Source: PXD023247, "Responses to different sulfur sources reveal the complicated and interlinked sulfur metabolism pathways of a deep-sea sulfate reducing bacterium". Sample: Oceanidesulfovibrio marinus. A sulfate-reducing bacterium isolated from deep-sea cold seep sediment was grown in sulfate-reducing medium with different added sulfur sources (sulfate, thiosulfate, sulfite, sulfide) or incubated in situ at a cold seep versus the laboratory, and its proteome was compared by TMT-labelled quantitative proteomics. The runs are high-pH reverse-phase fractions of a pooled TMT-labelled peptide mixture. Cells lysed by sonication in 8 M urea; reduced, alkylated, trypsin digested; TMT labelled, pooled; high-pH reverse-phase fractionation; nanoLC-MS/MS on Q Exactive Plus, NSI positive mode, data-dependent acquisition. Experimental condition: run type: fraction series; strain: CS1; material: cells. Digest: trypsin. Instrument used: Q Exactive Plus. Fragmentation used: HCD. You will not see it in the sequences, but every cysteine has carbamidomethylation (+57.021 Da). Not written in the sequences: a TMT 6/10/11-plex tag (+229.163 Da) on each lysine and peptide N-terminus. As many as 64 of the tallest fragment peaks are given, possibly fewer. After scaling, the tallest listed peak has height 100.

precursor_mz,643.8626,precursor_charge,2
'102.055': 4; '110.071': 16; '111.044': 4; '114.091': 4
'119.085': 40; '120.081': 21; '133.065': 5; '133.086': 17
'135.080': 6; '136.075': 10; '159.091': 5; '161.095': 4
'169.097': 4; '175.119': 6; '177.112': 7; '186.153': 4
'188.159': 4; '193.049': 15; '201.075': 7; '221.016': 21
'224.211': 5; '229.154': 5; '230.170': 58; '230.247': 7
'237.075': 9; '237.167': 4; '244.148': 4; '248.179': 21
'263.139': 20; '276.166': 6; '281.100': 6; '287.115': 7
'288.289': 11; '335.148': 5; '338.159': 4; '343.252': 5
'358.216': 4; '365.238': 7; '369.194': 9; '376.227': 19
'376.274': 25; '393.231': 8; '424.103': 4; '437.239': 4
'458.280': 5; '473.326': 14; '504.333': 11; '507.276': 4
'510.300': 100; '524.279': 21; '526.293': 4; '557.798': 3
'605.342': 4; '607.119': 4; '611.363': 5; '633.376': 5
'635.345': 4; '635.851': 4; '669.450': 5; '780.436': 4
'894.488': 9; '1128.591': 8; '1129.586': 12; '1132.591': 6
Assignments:
ion	m/z
y1	376.27
y3	504.33
y4	633.38
y5	780.44
y6	894.49
b1	393.23
b2	507.28
a1	365.24
precursor-NH3^2+	635.35
Imm-E	102.06
Imm-F	120.08
Imm-Y	136.08
whole tag	230.17
precursor-NH3^2+ M+1	635.85
Likeliest peptide: YNFEAGK
Confidence: 0.75
Other possibilities: none close
Observed mass: 1285.711 Da